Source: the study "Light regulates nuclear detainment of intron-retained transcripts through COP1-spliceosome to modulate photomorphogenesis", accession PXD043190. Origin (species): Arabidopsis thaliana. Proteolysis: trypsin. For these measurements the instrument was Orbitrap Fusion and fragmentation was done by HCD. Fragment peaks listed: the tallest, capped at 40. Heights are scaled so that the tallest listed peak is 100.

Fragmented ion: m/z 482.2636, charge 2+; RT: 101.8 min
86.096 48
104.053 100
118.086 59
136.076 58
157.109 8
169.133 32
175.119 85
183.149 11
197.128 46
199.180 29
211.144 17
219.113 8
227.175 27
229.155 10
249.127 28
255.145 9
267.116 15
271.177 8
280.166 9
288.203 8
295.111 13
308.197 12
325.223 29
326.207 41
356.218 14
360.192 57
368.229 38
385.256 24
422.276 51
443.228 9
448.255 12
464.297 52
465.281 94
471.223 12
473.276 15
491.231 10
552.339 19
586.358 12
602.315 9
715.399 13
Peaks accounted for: 118.086 y1 +V, 249.127 y2 +M, 227.175 b2 +LL, 356.218 b3 +E, 552.339 b5 +PV, 715.399 b6 +Y, 199.180 a2, 360.192 int PVY, 491.231 int PVYM, 86.096 immonium L/I, 104.053 immonium M, 136.076 immonium Y
ID: LLEPVYMV
Match confidence: high, 98%
Modifications: none
Formula: C46H74N8O12S
Mass error: -2.1 ppm
Cleavages seen: 5 of 7
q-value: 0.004
Observed mass: 962.513 Da
Termini: one end was not made by the enzyme
Stretches of unproven order: P4-V5